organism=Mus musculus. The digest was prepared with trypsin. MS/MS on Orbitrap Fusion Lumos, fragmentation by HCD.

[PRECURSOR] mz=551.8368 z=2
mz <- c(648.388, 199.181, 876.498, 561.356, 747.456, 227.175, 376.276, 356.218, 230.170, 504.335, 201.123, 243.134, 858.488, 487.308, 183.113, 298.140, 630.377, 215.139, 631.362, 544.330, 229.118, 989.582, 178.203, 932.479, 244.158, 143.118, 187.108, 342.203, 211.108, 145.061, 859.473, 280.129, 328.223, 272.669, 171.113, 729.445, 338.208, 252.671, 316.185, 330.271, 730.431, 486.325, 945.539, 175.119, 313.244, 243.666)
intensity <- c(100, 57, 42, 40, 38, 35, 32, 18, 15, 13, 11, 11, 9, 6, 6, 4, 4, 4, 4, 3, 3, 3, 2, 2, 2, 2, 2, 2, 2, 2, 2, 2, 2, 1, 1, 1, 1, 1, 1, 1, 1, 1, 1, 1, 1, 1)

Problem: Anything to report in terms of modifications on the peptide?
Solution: Yes. Modification entry: a TMT 6/10/11-plex tag on K8.

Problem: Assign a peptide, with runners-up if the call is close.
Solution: IIEVSGQK(tmt) (near certain)

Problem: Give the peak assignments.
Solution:
int(SG)	145.061
int(VS)	187.108
a(2)	199.181
int(EV-CO)	201.123
int(EV-H2O)	211.108
int(IE-CO)	215.139
b(2)	227.175
int(EV)	229.118
tag ion	230.170
int(IE)	243.134
y(4)-NH3++	316.185
a(3)	328.223
b(3)-H2O	338.208
int(IEV)	342.203
b(3)	356.218
y(1)	376.276
y(2)-H2O	486.325
y(2)-NH3	487.308
y(2)	504.335
y(3)-NH3	544.330
y(3)	561.356
y(4)-H2O	630.377
y(4)-NH3	631.362
y(4)	648.388
y(5)-H2O	729.445
y(5)-NH3	730.431
y(5)	747.456
y(6)-H2O	858.488
y(6)-NH3	859.473
y(6)	876.498
y(7)	989.582

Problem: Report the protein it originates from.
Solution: Ras-related protein Rab-14 (Rab14, Q91V41), residues 52 to 59.

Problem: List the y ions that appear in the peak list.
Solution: y1, y2, y3, y4, y5, y6 and y7.

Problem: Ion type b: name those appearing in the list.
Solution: b2 and b3.

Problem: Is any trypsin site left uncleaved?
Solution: Count: 0.